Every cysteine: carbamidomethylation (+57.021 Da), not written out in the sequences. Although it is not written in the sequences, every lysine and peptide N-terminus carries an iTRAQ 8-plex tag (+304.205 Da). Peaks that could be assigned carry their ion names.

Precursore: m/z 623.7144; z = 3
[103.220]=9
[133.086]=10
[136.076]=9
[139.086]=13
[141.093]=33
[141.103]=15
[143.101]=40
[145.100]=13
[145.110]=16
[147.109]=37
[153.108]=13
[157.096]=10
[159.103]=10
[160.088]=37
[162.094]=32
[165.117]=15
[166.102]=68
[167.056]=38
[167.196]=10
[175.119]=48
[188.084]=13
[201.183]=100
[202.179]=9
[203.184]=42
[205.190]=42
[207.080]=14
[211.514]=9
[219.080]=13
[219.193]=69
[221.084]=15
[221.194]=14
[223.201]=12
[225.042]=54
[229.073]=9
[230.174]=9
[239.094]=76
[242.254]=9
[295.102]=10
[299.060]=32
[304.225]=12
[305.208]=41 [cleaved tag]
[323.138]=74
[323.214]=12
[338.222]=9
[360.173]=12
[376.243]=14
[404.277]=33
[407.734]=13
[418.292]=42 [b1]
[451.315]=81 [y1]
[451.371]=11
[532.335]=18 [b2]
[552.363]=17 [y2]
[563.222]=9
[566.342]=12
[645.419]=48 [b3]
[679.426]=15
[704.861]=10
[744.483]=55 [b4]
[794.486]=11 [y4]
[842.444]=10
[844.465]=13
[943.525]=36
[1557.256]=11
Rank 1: INLVLAM[+15.9949]LETK
Estimated confidence: 0.99
Monoisotopic mass: 1868.1266 Da; Mass error: -2.8 ppm; Species: Microcystis aeruginosa; Order not shown by the fragments: L5-M7, L8-E9

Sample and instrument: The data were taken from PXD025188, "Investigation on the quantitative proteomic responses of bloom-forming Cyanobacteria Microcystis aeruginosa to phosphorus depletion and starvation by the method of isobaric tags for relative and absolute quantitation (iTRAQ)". Source organism: Microcystis aeruginosa. Sample conditions: strain: FACHB-905; material: cells; medium: BG-11 with varied phosphorus; time: 7 days; mixed conditions: phosphorus 5.4 mg/L (2 replicates), 0.054 mg/L (3 replicates), 0 mg/L (3 replicates); fraction: SCX fraction 5. Digestion enzyme: trypsin. Fragmentation was carried out by HCD, with Q Exactive HF as the instrument.